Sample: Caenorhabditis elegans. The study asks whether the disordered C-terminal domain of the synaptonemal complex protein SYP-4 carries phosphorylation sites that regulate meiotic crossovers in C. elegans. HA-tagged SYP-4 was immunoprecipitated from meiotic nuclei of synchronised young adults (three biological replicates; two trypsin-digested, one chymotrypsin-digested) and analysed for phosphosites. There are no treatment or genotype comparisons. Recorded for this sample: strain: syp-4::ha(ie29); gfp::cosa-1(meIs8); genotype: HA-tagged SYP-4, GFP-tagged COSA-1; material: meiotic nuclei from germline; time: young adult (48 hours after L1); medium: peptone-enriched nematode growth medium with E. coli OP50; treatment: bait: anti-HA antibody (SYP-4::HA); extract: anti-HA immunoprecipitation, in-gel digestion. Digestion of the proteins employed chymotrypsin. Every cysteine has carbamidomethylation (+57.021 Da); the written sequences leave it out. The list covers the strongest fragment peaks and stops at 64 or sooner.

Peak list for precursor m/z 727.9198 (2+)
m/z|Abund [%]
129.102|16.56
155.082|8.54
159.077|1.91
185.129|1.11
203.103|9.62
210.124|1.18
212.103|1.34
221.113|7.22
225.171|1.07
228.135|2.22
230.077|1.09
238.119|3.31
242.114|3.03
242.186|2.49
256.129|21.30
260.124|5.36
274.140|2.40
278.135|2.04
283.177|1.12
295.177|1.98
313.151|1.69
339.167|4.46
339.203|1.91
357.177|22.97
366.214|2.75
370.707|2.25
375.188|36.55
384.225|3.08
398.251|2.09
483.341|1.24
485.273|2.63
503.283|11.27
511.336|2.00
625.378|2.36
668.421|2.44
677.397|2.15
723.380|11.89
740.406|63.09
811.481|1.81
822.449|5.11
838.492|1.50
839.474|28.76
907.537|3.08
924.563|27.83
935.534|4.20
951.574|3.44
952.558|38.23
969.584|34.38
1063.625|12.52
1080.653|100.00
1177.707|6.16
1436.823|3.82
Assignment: RLQLNDVIKPGTT, very high
Share of listed intensity explained: 83%
Bond coverage: 9 of 12
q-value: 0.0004
Source protein: DnaJ homolog subfamily B member 13 (dnj-13, Q20774)
Position in protein: 275-287
Organism: Caenorhabditis elegans
Peptide ends: one end was not made by the enzyme
What each peak is:
b(9)	1080.653
b(6)	740.406
b(8)	952.558
y(4)	375.188
b(7)	839.474
a(8)	924.563
y(4)-H2O	357.177
PGT internal	256.129
b(9)-NH3	1063.625
b(6)-NH3	723.380
y(5)	503.283
y(2)-H2O	203.103
PG internal	155.082
y(2)	221.113
b(10)	1177.707
y(3)-H2O	260.124
b(7)-NH3	822.449
b(8)-NH3	935.534
PGT-H2O internal	238.119
KPGT internal	384.225
y(5)-H2O	485.273
IK internal	242.186
b(5)	625.378
b(6)++	370.707
LN internal	228.135
b(3)	398.251
y(3)	278.135
b(4)	511.336
GT internal	159.077
a(7)	811.481
a(4)	483.341
KPG internal	283.177
ND internal	230.077